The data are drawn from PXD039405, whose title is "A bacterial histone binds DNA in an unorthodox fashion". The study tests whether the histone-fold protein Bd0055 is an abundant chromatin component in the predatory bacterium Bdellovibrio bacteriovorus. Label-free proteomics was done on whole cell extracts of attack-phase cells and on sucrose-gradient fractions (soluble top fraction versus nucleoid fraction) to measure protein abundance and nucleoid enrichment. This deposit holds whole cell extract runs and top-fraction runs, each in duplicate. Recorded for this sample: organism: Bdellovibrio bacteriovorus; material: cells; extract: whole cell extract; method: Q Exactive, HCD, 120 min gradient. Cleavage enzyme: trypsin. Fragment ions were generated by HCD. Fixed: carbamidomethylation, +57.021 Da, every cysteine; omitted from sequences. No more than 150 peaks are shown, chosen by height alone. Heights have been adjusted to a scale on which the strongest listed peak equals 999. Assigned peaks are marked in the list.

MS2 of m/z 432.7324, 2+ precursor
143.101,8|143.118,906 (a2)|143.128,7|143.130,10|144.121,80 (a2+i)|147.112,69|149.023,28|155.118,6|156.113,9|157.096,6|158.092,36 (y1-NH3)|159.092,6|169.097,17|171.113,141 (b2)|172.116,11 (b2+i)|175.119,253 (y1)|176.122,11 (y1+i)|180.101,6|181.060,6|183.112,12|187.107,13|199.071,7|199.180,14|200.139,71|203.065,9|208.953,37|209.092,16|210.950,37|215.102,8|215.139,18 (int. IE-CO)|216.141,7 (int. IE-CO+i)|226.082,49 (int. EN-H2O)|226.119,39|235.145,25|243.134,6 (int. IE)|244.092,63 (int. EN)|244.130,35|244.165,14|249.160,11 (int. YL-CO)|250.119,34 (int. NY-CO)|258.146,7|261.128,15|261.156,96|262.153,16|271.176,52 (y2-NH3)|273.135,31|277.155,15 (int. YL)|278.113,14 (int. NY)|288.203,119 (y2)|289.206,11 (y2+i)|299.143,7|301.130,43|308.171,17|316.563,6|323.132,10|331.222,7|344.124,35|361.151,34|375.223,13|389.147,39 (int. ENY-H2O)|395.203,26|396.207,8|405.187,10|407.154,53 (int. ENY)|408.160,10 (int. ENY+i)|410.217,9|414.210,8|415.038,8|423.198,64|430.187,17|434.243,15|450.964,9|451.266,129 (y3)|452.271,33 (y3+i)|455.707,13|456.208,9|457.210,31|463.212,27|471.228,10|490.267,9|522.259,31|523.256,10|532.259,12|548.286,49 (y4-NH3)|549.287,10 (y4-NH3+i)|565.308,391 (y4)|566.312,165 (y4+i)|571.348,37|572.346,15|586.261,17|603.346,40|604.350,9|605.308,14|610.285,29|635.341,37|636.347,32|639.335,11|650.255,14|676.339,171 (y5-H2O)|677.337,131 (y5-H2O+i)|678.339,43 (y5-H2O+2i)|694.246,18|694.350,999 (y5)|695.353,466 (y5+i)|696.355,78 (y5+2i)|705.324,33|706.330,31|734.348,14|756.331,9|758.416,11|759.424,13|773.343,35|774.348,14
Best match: GIENYLR
Confidence: 0.99
Modifications: none
Elemental formula: C38H61N11O12
Cleavages seen: 5 of 6
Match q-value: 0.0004
Taxon: Bdellovibrio bacteriovorus
Residues whose order the peaks leave open: G1-I2